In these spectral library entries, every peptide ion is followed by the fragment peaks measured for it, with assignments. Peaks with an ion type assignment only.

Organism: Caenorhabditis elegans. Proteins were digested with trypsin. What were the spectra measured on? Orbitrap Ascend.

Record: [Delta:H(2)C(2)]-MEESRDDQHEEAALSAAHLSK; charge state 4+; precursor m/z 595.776
-----
<777.809, 100> b13(2+)
<742.290, 78> b12(2+)
<713.394, 76> y7
<495.197, 39> b12(3+)
<626.362, 32> y6
<889.336, 30> b7
<591.523, 26> p-NH3(4+)
<706.772, 23> b11(2+)
<642.251, 22> b10(2+)
<357.201, 22> y7(2+)
<110.071, 20> immonium H
<591.773, 20> p-NH3(4+) 13C
<591.274, 20> p-H2O(4+)
<555.326, 19> y5
<826.478, 16> y8
<484.288, 16> y4
<518.876, 15> b13(3+)
<471.518, 15> b11(3+)
<868.863, 15> b15-H2O(2+)
<834.352, 15> b14(2+)
<1017.396, 14> b8
<698.669, 13> y19(3+)
<234.144, 12> y2
<577.726, 11> b9(2+)
<949.409, 11> b17(2+) 13C
<147.113, 11> y1
<129.102, 10> y1-H2O
<347.229, 10> y3
<745.331, 9> b20(3+)
<413.743, 9> y8(2+)
<428.503, 9> b10(3+)
<242.647, 8> y4(2+)
<904.381, 7> b16-H2O(2+)
<287.107, 7> b2
<497.925, 7> y14(3+)
<877.867, 7> b15(2+)
<251.151, 7> internal HL
<678.960, 6> b18(3+) 13C
<897.514, 6> y9
<968.551, 6> y10
<130.086, 6> y1-NH3
<313.685, 6> y6(2+)
<948.903, 6> b17(2+)
<130.069, 6> a1
<769.304, 6> b13-NH3(2+)
<741.684, 5> y20(3+)
<695.383, 5> y7-H2O
<1097.593, 4> y11
<367.172, 4> internal SAAH
<259.110, 4> a2
<768.804, 4> b13-H2O(2+)
<466.276, 4> y4-H2O
<322.189, 4> internal AHL
<733.285, 4> b12-H2O(2+)
<774.309, 4> b6
<678.625, 3> b18(3+)
<445.173, 3> b7(2+)
<278.168, 3> y5(2+)
<808.471, 3> y8-H2O
-----
Estimated probability: 0.85

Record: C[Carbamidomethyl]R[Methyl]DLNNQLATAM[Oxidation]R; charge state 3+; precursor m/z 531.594
-----
<565.276, 100> y5
<501.278, 49> y5-CH4SO
<678.360, 45> y6
<673.309, 39> b5
<458.209, 38> b7(2+)
<494.239, 37> y4
<915.410, 36> b7
<394.179, 24> b6(2+)
<614.362, 24> y6-CH4SO
<449.695, 24> b7-NH3(2+)
<787.352, 20> b6
<385.666, 19> b6-NH3(2+)
<175.119, 17> y1
<430.240, 17> y4-CH4SO
<898.383, 11> b7-NH3
<559.265, 11> b4
<393.192, 11> y3
<514.750, 10> b8(2+)
<506.239, 7> b8-NH3(2+)
<446.182, 6> b3
<337.157, 6> b5(2+)
<887.414, 5> a7
<525.915, 5> p-NH3(3+)
<547.266, 5> y5-H2O
<329.193, 5> y3-CH4SO
<243.109, 5> internal NQ
<806.415, 4> y7
<101.071, 4> immonium Q
<322.155, 4> y2
<1028.493, 3> b8
<330.678, 3> y6-H2O(2+)
<770.324, 3> b6-NH3
<660.347, 3> y6-H2O
<331.156, 3> b2
<789.391, 3> y7-NH3
<525.591, 3> p-H2O(3+)
<742.422, 2> y7-CH4SO
<283.142, 2> y5(2+)
<645.314, 2> a5
<229.094, 2> internal NN
<541.759, 2> b9-NH3(2+)
<394.709, 2> y7-H2O(2+)
<145.098, 2> internal AT-CO
<339.683, 2> y6(2+)
<173.092, 2> internal AT
-----
Estimated probability: 0.85